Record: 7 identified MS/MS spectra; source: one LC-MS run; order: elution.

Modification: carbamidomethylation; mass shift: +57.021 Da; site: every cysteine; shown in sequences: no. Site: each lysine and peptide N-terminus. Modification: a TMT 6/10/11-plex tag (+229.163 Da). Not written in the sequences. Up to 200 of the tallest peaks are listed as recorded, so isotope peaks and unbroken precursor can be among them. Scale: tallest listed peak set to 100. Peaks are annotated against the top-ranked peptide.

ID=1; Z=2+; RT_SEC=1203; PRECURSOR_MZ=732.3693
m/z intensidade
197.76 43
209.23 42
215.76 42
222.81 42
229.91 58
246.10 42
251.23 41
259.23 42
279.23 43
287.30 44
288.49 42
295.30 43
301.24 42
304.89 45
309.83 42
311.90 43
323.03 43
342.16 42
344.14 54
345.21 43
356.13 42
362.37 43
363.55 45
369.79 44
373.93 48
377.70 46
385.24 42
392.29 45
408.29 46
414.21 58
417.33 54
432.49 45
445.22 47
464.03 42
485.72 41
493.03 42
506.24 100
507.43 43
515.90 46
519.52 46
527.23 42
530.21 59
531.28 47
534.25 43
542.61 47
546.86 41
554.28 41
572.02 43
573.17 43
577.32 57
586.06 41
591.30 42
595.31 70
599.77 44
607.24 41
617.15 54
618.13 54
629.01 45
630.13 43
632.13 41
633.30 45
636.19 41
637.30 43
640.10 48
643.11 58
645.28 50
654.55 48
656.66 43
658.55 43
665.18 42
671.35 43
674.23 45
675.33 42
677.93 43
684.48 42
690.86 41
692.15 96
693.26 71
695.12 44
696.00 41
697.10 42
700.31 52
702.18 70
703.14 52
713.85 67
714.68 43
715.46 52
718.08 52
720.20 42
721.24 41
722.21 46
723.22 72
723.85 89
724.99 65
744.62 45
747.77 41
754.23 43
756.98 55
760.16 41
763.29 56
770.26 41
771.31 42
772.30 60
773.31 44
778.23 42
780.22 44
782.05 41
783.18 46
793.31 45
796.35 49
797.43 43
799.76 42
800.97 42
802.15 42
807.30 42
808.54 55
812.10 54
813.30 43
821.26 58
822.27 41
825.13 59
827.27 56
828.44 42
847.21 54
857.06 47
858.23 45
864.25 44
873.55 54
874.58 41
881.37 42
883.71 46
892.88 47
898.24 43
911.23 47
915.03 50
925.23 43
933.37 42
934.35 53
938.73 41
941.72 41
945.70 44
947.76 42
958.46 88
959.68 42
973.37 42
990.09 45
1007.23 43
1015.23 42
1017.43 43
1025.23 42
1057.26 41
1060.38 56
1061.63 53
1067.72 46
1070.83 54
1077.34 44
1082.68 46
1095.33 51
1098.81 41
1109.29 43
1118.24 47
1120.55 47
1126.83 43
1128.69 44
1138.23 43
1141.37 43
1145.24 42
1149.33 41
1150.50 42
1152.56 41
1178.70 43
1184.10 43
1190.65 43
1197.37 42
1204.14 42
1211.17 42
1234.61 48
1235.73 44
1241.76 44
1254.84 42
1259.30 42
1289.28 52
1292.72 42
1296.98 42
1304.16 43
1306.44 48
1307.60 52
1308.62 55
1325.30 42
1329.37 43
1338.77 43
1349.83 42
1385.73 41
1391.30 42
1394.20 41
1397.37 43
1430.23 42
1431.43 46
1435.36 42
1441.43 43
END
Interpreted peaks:
344.14  b(1)
506.24  y(4)
507.43  y(4) isotope
530.21  b(2)
692.15  y(6)
723.22  prec-18^2
772.30  b(4)
821.26  y(7)
934.35  y(8)
958.46  b(6)
1120.55  y(9)
Peptide call: NWLEGEHHGR
Reliability: very high, 99%

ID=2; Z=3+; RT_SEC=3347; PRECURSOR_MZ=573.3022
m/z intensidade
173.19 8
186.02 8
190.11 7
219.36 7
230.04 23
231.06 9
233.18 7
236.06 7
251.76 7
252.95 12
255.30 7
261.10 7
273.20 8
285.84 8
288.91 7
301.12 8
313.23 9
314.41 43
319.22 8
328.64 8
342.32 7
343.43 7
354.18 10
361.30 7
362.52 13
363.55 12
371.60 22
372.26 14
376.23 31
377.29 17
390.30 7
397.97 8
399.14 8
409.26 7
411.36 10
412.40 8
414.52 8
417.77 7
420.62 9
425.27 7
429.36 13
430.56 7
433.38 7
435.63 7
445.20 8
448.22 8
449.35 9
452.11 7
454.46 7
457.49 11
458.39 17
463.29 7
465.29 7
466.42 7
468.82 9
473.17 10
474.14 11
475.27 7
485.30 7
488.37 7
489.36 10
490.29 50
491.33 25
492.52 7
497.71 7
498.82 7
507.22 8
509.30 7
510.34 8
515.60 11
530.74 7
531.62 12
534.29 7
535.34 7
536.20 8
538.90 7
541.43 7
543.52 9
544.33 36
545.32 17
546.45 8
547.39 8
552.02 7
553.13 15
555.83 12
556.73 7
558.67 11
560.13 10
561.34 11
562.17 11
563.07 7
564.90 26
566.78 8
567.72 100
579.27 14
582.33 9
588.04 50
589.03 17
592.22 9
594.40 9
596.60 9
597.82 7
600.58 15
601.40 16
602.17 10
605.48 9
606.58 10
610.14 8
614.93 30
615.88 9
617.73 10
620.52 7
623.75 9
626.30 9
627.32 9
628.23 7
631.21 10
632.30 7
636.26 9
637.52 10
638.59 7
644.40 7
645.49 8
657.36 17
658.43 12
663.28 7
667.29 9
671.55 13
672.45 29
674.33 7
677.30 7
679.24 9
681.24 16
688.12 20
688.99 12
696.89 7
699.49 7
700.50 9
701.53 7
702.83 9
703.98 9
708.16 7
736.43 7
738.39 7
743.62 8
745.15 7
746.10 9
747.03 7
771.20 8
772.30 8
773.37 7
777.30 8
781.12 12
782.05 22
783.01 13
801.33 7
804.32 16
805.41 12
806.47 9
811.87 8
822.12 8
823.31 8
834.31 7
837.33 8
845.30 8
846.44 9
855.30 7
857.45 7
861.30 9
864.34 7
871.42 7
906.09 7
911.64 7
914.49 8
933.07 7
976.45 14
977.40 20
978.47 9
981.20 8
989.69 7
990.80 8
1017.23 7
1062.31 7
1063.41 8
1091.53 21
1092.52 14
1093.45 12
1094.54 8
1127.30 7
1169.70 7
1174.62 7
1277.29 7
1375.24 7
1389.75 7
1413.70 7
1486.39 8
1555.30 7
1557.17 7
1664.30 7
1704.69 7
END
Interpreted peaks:
273.20  a(1)
301.12  b(1)
314.41  y(3)^2
376.23  y(1)
429.36  y(5)^2 or b(2)
490.29  y(2)
544.33  b(3)
545.32  b(3) isotope
567.72  prec-18^3
588.04  y(8)^2
614.93  b(9)^2
627.32  y(3)
657.36  b(4)
857.45  y(5)
914.49  y(6)
976.45  b(7)
1091.53  b(8)
1092.52  b(8) isotope
1174.62  y(8)
Peptide call: AQDLFGDDHNK
Reliability: very high, 99%

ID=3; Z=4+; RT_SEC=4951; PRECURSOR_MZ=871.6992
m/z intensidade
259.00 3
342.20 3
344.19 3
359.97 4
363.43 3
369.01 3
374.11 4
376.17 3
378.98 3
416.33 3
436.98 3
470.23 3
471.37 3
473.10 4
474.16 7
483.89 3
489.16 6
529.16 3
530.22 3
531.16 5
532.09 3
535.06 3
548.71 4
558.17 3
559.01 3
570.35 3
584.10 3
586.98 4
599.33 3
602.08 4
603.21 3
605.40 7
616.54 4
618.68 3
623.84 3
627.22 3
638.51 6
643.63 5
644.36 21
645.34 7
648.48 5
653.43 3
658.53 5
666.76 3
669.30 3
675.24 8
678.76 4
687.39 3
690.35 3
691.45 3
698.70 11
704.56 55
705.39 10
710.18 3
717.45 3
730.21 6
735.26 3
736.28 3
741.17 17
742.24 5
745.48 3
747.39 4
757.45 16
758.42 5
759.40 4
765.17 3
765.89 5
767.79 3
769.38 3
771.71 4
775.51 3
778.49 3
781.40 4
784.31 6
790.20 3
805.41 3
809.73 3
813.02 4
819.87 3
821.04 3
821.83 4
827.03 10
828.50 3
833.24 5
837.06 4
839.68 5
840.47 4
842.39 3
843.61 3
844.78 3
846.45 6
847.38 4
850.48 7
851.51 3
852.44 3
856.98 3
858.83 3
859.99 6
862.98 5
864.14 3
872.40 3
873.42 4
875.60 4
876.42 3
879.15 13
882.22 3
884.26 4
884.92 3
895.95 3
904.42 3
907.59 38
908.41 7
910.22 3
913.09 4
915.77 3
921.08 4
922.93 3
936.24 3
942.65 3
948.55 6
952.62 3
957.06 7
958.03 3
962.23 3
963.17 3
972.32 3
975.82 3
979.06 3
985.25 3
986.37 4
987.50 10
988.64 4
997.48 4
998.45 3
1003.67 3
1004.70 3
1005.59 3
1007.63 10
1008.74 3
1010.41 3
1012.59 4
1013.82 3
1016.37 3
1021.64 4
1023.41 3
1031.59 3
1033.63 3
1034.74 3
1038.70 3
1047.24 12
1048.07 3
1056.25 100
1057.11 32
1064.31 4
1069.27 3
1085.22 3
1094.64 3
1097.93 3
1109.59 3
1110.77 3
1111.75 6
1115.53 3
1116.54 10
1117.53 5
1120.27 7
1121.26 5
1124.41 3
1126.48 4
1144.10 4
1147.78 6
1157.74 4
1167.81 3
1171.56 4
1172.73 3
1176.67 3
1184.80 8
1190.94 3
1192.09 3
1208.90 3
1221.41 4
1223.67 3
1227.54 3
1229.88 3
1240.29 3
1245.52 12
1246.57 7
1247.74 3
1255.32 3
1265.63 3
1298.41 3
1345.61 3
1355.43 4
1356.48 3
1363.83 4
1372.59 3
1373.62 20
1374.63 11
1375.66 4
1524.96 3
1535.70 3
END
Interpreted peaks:
644.36  b(4)
645.34  b(4) isotope
698.70  y(21)-18^3 or y(21)-17^3
704.56  y(21)^3
741.17  y(22)-18^3
757.45  b(5)
758.42  b(5) isotope
827.03  y(24)-18^3 or b(13)-18^2
879.15  y(17)^2
907.59  y(18)^2
987.50  b(7)
988.64  b(7) isotope
1007.63  y(20)^2
1047.24  y(21)-18^2
1056.25  y(21)^2
1116.54  b(8)
1117.53  b(8) isotope
1184.80  y(23)^2
1245.52  b(9)
1246.57  b(9) isotope
1373.62  b(10)
1374.63  b(10) isotope
Peptide call: ETAILDDEEQPTVGGGPHLGVYPGHRPGLSR
Reliability: very high, 99%

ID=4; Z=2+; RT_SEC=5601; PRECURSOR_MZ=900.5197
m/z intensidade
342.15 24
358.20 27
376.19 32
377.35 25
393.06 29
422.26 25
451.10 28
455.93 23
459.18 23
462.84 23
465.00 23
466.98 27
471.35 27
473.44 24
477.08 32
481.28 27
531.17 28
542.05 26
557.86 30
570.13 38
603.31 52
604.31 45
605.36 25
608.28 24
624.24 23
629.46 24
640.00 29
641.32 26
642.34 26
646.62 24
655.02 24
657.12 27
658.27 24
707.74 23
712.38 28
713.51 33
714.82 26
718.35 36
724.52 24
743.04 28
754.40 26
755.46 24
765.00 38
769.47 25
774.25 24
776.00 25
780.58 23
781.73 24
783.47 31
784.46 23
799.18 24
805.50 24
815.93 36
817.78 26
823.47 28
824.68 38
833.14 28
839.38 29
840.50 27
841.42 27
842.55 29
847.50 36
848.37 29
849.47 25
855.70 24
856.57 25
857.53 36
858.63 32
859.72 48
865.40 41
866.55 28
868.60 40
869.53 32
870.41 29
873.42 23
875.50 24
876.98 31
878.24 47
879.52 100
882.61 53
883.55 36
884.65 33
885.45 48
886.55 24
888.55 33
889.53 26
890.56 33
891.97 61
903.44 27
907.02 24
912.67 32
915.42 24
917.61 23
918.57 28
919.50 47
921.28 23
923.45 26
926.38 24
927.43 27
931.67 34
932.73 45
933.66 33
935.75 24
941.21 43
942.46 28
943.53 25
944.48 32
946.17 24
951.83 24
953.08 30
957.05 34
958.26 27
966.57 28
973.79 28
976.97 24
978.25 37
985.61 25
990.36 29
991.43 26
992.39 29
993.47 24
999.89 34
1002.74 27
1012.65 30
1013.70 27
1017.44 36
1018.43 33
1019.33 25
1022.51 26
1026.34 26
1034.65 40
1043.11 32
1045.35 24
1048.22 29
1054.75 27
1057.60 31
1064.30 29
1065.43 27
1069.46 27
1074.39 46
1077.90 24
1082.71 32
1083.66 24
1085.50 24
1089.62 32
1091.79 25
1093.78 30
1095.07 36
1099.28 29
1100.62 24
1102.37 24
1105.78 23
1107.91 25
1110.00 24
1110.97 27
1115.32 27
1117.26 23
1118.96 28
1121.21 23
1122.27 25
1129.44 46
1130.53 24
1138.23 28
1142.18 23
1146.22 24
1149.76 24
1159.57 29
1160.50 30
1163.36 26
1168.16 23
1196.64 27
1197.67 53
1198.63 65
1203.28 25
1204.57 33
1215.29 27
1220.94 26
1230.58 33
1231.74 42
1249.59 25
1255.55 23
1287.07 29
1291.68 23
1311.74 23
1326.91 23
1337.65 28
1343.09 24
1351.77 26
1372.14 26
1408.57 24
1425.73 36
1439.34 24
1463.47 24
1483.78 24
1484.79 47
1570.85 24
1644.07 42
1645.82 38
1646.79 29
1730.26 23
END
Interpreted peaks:
358.20  y(1)-18
376.19  y(1)
471.35  b(3) or y(2)-18
570.13  b(4)
603.31  y(4)
641.32  b(5)
712.38  b(6)
718.35  y(5)
783.47  b(7)
847.50  y(6)
882.61  b(8)
883.55  b(8) isotope
918.57  y(7)
1017.44  y(8)
1082.71  b(10)
1083.66  b(10) isotope
1159.57  y(10)
1197.67  b(11)
1230.58  y(11)
1311.74  b(13) or y(12)-18
1483.78  y(14)
Peptide call: SPGVAAAVAEDGGLK
Reliability: very high, 99%

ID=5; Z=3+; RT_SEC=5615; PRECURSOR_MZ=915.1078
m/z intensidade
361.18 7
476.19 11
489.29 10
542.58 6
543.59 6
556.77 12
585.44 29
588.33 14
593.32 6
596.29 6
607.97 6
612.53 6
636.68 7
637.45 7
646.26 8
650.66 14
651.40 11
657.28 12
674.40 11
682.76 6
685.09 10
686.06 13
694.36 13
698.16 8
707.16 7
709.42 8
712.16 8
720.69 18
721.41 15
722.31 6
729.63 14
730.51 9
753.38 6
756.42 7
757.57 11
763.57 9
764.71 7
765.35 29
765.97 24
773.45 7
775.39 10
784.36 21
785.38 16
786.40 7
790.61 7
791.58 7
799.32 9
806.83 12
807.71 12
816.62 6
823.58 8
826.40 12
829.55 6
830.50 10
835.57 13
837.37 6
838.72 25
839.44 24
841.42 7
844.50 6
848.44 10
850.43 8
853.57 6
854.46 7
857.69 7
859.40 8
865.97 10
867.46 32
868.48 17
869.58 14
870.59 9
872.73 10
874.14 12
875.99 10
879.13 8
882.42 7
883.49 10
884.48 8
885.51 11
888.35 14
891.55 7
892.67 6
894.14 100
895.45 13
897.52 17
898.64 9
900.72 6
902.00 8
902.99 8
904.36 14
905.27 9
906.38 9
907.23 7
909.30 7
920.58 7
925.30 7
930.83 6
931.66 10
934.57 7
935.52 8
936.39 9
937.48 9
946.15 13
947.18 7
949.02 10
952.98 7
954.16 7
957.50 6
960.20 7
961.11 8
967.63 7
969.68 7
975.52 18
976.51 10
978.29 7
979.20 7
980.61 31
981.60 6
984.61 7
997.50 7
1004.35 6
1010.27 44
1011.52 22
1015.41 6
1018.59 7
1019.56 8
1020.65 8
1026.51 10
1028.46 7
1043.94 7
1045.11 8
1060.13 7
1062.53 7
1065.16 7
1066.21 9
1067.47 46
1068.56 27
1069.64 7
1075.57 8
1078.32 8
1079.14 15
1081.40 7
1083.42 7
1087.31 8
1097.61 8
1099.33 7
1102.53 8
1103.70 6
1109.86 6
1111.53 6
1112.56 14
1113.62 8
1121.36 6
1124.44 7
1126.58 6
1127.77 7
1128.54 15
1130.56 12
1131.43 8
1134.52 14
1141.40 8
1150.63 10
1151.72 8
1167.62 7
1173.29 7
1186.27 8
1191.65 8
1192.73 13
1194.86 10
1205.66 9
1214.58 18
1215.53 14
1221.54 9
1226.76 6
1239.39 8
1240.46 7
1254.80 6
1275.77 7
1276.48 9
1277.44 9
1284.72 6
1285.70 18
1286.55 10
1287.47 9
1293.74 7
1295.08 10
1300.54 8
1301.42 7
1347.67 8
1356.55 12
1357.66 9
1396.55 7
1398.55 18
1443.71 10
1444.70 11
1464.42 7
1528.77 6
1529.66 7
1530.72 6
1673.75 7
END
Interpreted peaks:
476.19  b(2)
489.29  y(4)
556.77  b(8)^2
585.44  b(9)^2
588.33  y(5)
646.26  b(4)
765.35  b(13)^2
775.39  b(5)
784.36  y(7)
838.72  b(14)^2
867.46  b(15)^2
895.45  y(8)-18
904.36  b(6)
905.27  b(6) isotope
975.52  b(7)
976.51  b(7) isotope
980.61  b(17)^2
1010.27  y(9)
1067.47  y(10)
1068.56  y(10) isotope
1112.56  b(8)
1113.62  b(8) isotope
1134.52  y(22)^2
1214.58  y(11)
1215.53  y(11) isotope
1300.54  b(10)
1301.42  b(10) isotope
1356.55  y(13)
1357.66  y(13) isotope
1443.71  y(14)
1529.66  b(13)
1530.72  b(13) isotope
Peptide call: MDGLEEAHGMSAAM[+15.9949]GPEPVVQSVR
Reliability: very high, 99%

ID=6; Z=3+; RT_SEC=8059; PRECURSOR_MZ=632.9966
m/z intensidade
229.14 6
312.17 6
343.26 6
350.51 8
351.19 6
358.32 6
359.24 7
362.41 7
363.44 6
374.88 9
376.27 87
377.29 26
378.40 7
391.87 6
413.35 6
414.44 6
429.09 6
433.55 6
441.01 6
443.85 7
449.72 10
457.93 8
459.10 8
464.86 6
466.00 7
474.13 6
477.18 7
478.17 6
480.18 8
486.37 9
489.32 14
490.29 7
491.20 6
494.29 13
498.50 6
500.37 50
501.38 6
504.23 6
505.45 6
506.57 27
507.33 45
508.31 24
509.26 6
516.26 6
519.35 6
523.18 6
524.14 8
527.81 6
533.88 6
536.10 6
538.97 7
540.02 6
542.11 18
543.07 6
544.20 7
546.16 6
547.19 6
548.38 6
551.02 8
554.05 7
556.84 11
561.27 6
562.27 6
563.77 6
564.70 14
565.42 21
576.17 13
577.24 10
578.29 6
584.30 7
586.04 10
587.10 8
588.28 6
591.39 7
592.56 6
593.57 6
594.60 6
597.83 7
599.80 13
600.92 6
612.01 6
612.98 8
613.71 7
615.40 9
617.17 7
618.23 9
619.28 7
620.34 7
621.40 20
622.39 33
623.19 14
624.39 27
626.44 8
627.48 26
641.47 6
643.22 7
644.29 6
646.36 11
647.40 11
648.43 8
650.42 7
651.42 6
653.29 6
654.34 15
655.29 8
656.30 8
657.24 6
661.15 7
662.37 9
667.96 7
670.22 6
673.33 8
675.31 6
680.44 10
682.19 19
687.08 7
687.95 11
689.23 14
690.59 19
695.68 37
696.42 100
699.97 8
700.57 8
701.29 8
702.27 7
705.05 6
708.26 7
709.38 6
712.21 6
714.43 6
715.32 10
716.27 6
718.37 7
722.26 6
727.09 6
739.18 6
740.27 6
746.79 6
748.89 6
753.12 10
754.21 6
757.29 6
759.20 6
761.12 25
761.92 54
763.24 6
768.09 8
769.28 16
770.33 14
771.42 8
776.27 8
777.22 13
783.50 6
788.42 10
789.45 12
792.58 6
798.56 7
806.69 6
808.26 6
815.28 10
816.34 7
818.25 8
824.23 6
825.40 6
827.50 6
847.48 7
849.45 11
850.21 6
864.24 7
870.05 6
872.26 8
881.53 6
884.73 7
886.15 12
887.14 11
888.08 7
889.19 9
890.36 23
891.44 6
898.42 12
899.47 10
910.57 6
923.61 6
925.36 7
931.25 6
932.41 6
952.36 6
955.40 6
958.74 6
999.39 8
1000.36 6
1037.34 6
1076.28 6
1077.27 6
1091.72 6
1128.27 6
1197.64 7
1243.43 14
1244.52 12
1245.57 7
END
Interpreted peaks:
376.27  y(1)
377.29  y(1) isotope
449.72  y(5)^2
474.13  b(2)
489.32  y(2)-18
500.37  b(8)^2
506.57  y(6)^2
507.33  y(2)
564.70  b(9)^2
622.39  b(10)^2
627.48  y(9)^2
654.34  y(3)
655.29  y(3) isotope
695.68  b(11)^2
715.32  b(5)
769.28  y(4)
898.42  y(5)
999.39  b(8)
1000.36  b(8) isotope
1243.43  b(10)
1244.52  b(10) isotope
Peptide call: EDLGAGNLEDFMK
Reliability: very high, 99%

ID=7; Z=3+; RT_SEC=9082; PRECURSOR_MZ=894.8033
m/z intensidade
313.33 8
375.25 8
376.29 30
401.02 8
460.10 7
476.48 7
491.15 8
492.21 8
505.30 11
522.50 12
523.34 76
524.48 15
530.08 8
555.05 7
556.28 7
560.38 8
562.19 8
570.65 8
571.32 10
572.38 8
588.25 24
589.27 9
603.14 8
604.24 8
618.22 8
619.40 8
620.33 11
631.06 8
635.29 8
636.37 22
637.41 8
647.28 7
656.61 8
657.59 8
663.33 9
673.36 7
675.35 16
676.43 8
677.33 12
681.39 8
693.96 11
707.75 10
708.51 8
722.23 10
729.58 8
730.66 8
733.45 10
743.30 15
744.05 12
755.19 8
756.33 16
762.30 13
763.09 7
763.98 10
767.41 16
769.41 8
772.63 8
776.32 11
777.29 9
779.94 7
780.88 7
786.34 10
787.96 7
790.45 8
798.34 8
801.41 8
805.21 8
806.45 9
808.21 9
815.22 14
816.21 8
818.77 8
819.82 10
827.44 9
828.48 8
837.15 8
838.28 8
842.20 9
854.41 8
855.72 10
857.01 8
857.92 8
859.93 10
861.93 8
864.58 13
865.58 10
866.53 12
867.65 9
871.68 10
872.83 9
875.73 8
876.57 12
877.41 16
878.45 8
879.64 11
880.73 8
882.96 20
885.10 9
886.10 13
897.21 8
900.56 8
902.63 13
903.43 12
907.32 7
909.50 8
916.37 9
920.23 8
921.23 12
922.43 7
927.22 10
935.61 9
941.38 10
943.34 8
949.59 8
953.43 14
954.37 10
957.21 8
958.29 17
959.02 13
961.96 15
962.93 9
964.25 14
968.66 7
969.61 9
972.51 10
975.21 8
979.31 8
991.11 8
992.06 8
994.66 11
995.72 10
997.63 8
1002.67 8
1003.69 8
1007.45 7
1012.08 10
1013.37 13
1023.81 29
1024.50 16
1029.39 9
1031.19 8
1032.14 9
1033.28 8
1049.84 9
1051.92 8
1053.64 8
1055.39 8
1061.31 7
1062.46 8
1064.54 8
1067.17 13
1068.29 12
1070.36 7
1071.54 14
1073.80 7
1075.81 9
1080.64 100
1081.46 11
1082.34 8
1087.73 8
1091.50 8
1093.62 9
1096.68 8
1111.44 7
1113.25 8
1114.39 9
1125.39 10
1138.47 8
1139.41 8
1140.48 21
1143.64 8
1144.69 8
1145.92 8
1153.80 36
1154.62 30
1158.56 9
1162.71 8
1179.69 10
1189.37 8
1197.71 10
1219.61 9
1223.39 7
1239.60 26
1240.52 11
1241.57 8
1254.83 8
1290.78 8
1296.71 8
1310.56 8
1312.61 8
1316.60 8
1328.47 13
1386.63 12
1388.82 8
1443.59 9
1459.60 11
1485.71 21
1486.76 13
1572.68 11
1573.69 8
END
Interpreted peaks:
376.29  y(1)
505.30  y(2)-18
523.34  y(2)
524.48  y(2) isotope
588.25  b(3)
589.27  b(3) isotope
620.33  b(10)^2
636.37  y(3)
637.41  y(3) isotope
693.96  b(11)^2
743.30  b(12)^2
767.41  y(4)
909.50  b(7)-18
953.43  y(6)
954.37  y(6) isotope
1064.54  y(7)-18
1080.64  b(18)^2
1140.48  b(9)
1153.80  b(19)^2 or y(19)-18^2
1162.71  y(19)^2
1239.60  b(10)
1240.52  b(10) isotope
1296.71  y(9)
1386.63  b(11)
1443.59  y(10)
1485.71  b(12)
1486.76  b(12) isotope
Peptide call: ETQPGGQNVVFVDEGEMIFK
Reliability: very high, 99%

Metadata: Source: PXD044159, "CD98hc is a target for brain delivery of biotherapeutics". Sample organism: Homo sapiens. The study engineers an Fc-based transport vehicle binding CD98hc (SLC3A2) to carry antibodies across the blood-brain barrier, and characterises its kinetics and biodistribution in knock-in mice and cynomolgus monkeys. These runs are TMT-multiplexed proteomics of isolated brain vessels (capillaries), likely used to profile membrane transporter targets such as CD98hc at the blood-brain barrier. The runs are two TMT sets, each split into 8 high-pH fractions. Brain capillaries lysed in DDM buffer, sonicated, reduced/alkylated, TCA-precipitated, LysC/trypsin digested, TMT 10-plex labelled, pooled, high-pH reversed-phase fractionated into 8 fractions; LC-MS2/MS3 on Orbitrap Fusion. Proteins were subjected to digestion with trypsin. Precursors were fragmented using CID; instrument: Orbitrap Fusion. Fragment tolerance: 0.5 m/z.